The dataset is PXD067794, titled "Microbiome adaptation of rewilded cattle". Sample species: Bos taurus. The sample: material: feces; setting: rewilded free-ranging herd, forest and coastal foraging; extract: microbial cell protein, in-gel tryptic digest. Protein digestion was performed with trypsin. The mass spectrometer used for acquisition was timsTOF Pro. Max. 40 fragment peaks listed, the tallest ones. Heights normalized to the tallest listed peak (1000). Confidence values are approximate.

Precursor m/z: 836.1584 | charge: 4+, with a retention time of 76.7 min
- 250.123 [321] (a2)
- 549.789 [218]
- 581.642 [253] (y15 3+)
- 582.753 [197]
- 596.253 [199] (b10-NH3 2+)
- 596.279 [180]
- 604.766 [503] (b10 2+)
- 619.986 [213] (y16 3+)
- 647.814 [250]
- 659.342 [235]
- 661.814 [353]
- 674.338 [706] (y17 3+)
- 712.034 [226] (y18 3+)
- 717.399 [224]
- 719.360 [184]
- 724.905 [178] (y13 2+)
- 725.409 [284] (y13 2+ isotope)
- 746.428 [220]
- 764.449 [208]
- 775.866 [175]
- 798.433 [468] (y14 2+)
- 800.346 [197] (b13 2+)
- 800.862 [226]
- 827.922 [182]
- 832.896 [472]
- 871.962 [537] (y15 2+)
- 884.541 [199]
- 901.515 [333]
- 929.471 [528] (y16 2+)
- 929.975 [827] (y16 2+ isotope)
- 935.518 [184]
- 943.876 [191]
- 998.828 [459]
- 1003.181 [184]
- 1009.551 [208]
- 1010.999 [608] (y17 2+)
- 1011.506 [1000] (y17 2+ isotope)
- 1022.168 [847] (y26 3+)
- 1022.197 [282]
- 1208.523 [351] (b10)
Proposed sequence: NYATYHTLDEIYDFM[Oxidation]DLLVAEHPQLVSK
Confidence: probable, 85%
Competing matches: none of these [unlikely, 15%]
Precursor mass error: +2.5 ppm | Explained intensity: 61% | Protein match: Carboxypeptidase A1 (CPA1, P00730) | Protein positions: 118-145 | Species: Bos taurus | Peptide ends: one end was not made by the enzyme | Order taken from the database: N1-Y2, A3-E10, D16-K28